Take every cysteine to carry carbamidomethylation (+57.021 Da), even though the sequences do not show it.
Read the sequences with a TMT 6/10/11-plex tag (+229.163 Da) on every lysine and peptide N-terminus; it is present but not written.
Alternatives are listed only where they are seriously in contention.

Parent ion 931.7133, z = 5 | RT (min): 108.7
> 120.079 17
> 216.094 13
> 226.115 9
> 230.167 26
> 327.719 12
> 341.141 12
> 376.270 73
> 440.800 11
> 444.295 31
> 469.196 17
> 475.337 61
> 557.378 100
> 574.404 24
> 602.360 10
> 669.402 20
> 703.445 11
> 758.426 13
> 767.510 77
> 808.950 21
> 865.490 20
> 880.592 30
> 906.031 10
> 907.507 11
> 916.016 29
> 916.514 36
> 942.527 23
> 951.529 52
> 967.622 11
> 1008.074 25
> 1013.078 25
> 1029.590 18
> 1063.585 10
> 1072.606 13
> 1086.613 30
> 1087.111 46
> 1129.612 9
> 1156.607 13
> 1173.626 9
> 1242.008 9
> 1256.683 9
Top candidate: TIIPLISQCTPKVDFPQDQLATLTGRIQEAGTEVVK
Certainty: 99%
PTMs: only the fixed ones | Mass error: -15.5 ppm | Share of listed intensity explained: 90% | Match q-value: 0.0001 | Protein's organism: Mus musculus
Interpreted peaks:
imm. F	120.079
internal SQ	216.094
internal PQ	226.115
intact tag	230.167
internal PQD	341.141
y1	376.270
b2	444.295
internal PQDQ	469.196
y2	475.337
b3	557.378
y3	574.404
internal PKVD	669.402
y4	703.445
y12(2+)	758.426
b5	767.510
y13(2+)	808.950
y14(2+)	865.490
b6	880.592
b12(2+)	906.031
y15-NH3(2+)	907.507
y15(2+)	916.016
y15(2+) isotope	916.514
y16-H2O(2+)	942.527
y16(2+)	951.529
b7	967.622
y17(2+)	1008.074
b14(2+)	1013.078
y18-NH3(2+)	1063.585
b15(2+)	1086.613
b15(2+) isotope	1087.111
y19(2+)	1129.612
b18(2+)	1256.683

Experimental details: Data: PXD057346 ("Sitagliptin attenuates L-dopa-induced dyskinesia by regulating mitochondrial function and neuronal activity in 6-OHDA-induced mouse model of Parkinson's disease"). Taxon: Mus musculus. Conditions of this sample: run type: fraction series; material: striatum; mixed conditions: vehicle + L-dopa and sitagliptin + L-dopa; fraction: fraction 01. The proteins underwent trypsin digestion. Spectra from Orbitrap Exploris 240, fragmentation method HCD.